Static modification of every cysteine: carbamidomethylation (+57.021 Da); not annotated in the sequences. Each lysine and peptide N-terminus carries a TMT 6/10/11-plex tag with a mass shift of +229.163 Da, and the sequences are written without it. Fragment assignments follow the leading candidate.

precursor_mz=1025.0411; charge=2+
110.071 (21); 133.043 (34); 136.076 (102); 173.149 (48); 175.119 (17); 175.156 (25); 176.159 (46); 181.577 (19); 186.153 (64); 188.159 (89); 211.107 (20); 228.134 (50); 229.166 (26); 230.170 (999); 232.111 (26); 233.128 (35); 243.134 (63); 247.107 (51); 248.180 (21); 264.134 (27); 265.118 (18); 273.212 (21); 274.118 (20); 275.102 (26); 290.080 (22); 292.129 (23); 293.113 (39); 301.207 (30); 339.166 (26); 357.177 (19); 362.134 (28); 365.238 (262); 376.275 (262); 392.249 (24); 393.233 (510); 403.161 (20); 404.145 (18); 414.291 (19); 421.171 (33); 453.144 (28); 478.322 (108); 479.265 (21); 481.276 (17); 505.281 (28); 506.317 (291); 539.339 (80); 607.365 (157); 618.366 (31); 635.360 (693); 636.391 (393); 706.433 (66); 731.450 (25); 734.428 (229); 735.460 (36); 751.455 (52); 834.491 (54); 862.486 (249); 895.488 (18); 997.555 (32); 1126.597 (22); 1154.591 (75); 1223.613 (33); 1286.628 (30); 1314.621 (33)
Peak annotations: 133.043 C(cam) immonium, 136.076 Y immonium, 228.134 internal-VQ, 230.170 tag ion, 243.134 internal-LE, 264.134 internal-QY-CO, 265.118 internal-YE-CO, 275.102 internal-YE-H2O, 290.080 internal-EC, 292.129 internal-QY, 293.113 internal-YE, 339.166 internal-EVQ-H2O, 357.177 internal-EVQ, 365.238 a1, 376.275 y1, 393.233 b1, 403.161 internal-QYE-H2O, 421.171 internal-QYE, 453.144 internal-YEC, 478.322 a2, 506.317 b2, 539.339 y2, 607.365 a3, 635.360 b3, 636.391 y3, 706.433 a4, 734.428 b4, 735.460 y4, 834.491 a5, 862.486 b5, 895.488 y5, 1126.597 a7, 1154.591 b7, 1286.628 a8, 1314.621 b8
Best hit: YLEVQYECVPYK
Confidence: near certain
Modifications: only the fixed ones | Molecular formula: C90[13C]8H147N17[15N]2O26S | Error: -0.9 ppm | Share of listed intensity explained: 85% | Cleavages seen: 10 of 11 | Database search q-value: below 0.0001 | Observed mass: 2048.068 Da | Order not fixed by the main ion series: Y6-E7

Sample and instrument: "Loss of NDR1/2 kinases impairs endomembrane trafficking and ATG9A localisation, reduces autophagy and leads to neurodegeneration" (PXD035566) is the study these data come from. Species of origin: Mus musculus. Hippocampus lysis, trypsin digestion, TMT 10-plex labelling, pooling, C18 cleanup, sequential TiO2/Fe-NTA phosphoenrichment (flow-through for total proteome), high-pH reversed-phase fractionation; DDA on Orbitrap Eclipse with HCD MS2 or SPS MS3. Sample details: strain: C57BL/6J background; material: hippocampus; time: postnatal day 20; extract: total proteome (phospho-enrichment flow-through), high-pH reversed-phase fraction; tmt mix: 5 control and 5 Ndr1/2 double knockout hippocampi; fraction: high-pH fraction 4. Protein cleavage by trypsin. Instrument and fragmentation method: Orbitrap Eclipse, HCD.